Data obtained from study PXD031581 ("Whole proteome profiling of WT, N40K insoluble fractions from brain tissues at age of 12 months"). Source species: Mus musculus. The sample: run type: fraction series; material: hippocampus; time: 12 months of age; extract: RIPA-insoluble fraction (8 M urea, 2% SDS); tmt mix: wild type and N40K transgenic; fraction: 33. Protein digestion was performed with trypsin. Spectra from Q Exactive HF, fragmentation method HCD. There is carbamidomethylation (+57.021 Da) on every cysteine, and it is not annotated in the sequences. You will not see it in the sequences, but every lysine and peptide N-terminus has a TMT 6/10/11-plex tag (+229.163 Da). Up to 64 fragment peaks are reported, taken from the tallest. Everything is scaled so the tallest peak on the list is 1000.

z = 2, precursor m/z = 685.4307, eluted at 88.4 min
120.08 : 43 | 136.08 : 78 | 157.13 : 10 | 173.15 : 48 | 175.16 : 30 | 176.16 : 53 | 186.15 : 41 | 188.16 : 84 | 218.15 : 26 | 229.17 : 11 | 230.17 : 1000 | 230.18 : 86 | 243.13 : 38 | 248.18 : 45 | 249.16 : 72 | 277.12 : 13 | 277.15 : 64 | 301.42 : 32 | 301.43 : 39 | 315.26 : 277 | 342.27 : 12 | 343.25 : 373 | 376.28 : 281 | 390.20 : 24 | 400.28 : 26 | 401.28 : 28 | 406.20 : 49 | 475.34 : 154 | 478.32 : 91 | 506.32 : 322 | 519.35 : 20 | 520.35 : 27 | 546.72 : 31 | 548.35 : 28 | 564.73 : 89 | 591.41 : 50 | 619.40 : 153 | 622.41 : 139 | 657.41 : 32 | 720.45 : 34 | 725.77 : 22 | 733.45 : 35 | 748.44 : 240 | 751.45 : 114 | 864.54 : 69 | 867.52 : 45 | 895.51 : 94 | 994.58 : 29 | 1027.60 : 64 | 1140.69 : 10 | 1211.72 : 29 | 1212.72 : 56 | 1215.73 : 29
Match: LYIEFVK
Conf.: confident, 99%
Modified residues: only the fixed ones | Molecular formula: C62[13C]8H110N10[15N]2O15 | Explained intensity: 81% | Source protein: Malectin (Mlec, Q6ZQI3) | Taxon: Mus musculus | Order not shown by the fragments: none
Fragment assignments:
120.08	imm. F
136.08	imm. Y
230.17	cleaved tag
243.13	int(IE)
249.16	int(YI-CO)
277.12	int(EF)
277.15	int(YI)
315.26	a1
343.25	b1
376.28	y1
390.20	int(IEF)
406.20	int(YIE)
475.34	y2
478.32	a2
506.32	b2
591.41	a3
619.40	b3
622.41	y3
720.45	a4
733.45	y4-H2O
748.44	b4
751.45	y4
864.54	y5
867.52	a5
895.51	b5
994.58	b6
1027.60	y6